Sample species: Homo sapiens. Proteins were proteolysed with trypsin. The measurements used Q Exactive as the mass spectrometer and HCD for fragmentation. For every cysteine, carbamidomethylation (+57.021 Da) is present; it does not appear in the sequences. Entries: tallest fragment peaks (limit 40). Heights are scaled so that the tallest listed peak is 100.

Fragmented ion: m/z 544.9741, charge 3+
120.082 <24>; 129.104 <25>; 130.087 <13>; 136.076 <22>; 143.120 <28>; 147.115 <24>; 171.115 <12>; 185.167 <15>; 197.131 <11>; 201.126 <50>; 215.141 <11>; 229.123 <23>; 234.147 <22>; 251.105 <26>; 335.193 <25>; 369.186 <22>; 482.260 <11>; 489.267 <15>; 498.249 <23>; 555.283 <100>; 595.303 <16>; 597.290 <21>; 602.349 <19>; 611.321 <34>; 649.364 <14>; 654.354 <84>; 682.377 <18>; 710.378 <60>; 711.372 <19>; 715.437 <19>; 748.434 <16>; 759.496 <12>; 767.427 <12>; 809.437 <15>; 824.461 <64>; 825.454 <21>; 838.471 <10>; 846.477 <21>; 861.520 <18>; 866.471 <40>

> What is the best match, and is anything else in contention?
{"LPVGDEVVGIVGYTSK": "almost certain"}

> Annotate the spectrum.
555.283 -> y5 | 654.354 -> y6 | 824.461 -> y8 | 710.378 -> b7 | 866.471 -> b9 | 143.120 -> int(GI-CO) | 335.193 -> y3 | 129.104 -> y1-H2O | 147.115 -> y1 | 498.249 -> y4 | 136.076 -> imm Y | 234.147 -> y2 | 597.290 -> int(PVGDEV) | 809.437 -> b8 | 130.087 -> y1-NH3 | 171.115 -> int(GI) | 767.427 -> y7 | 482.260 -> b5 | 197.131 -> int(PV) | 838.471 -> a9